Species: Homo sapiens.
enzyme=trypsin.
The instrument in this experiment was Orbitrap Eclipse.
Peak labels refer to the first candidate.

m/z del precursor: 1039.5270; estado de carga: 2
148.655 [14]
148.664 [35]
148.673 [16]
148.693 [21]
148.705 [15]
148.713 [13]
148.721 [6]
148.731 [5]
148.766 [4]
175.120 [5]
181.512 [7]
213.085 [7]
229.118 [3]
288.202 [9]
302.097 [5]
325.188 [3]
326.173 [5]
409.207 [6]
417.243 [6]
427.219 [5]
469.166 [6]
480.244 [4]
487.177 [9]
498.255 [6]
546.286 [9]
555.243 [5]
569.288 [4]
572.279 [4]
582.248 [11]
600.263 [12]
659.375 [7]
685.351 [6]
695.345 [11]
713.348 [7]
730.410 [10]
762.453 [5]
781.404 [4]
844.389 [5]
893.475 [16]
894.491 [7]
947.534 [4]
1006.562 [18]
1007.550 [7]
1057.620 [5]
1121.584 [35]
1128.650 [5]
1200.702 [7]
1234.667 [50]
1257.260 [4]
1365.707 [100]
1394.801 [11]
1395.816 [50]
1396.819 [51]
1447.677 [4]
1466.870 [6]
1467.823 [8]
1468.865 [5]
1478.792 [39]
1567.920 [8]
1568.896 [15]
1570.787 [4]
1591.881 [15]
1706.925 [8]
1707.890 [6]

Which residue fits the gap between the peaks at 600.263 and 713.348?
Taking the difference yields 113.085, in agreement with leucine or isoleucine (L/I), residue mass 113.084.

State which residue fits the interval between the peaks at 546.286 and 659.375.
Here the gap is 113.089, a match for leucine or isoleucine (L/I) with its residue mass of 113.084.

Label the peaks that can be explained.
* 1365.707 = y11
* 1234.667 = y10
* 1478.792 = y12
* 1121.584 = y9
* 1006.562 = y8
* 893.475 = y7
* 1591.881 = y13
* 600.263 = b7
* 582.248 = b7-H2O
* 695.345 = b8-H2O
* 730.410 = y6
* 288.202 = y2
* 487.177 = b6
* 546.286 = y4
* 1706.925 = y14
* 713.348 = b8
* 659.375 = y5
* 685.351 = a8
* 469.166 = b6-H2O
* 417.243 = y3
* 175.120 = y1
* 844.389 = b9
* 302.097 = internal-GED
* 229.118 = internal-DL

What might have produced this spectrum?
GAGGEDLIMLDIYAIEELR - 99%

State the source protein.
Alanine--tRNA ligase, cytoplasmic (AARS1, P49588), residues 456 to 474.

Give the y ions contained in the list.
y1, y2, y3, y4, y5, y6, y7, y8, y9, y10, y11, y12, y13 and y14.

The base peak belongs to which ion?
m/z 1365.707 is due to y11, that is, the last 11 residues (MLDIYAIEELR), charge 1+.

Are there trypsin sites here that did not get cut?
No, none.